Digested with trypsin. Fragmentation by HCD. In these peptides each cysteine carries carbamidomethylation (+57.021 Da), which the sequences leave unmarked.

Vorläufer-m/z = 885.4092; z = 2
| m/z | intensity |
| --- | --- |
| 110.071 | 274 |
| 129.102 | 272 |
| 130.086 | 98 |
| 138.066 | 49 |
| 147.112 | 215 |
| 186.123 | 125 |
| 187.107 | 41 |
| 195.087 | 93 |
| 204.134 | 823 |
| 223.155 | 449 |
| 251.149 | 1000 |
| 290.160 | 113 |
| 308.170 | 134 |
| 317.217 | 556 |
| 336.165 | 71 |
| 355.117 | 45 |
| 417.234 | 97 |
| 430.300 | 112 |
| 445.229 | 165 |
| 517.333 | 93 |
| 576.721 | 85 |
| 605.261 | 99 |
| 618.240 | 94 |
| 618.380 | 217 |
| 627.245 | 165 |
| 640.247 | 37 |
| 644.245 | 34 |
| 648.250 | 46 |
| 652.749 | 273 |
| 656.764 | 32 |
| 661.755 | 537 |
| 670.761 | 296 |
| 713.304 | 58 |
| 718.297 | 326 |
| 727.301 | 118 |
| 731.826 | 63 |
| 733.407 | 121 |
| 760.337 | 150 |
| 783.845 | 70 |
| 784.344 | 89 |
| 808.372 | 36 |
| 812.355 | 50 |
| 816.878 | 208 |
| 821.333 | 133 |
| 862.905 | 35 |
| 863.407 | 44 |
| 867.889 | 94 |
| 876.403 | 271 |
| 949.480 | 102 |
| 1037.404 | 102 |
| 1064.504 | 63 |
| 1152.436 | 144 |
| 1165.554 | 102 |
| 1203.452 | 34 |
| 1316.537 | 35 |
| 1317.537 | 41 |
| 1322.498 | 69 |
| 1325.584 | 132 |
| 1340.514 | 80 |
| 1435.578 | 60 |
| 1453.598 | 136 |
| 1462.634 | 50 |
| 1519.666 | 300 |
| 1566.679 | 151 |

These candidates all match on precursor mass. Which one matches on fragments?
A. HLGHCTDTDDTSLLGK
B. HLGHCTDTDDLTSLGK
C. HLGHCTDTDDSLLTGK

A (HLGHCTDTDDTSLLGK). Counting the matched b and y ions gives 32 for A, 27 for B and 24 for C.

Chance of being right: 99%
Assignments:
y1 +K: 147.112
y2 +G: 204.134
y3 +L: 317.217
y4 +L: 430.300
y5 +S: 517.333
y6 +T: 618.380
y7 +D: 733.407
y9 +TD: 949.480
y10 +D: 1064.504
y11 +T: 1165.554
y12 +C: 1325.584
y13 +H: 1462.634
y13^2+: 731.826
y14 +G: 1519.666
y14^2+: 760.337
y15^2+ +L: 816.878
b2 +HL: 251.149
b3 +G: 308.170
b4 +H: 445.229
b5 +C: 605.261
b7 +TD: 821.333
b9 +TD: 1037.404
b10 +D: 1152.436
b10^2+: 576.721
b11^2+ +T: 627.245
b12 +S: 1340.514
b12^2+: 670.761
b13 +L: 1453.598
b13^2+: 727.301
b14 +L: 1566.679
b14^2+: 783.845
b15^2+ +G: 812.355
y1-H2O: 129.102
y1-NH3: 130.086
y2-H2O: 186.123
y2-NH3: 187.107
y15-NH3^2+: 808.372
b3-H2O: 290.160
b11-H2O^2+: 618.240
b12-H2O: 1322.498
b12-H2O^2+: 661.755
b13-H2O: 1435.578
b13-H2O^2+: 718.297
a2: 223.155
a4: 417.234
precursor-H2O^2+: 876.403
GH internal: 195.087
GHC internal: 355.117
imm. H: 110.071
b14^2+ isotope: 784.344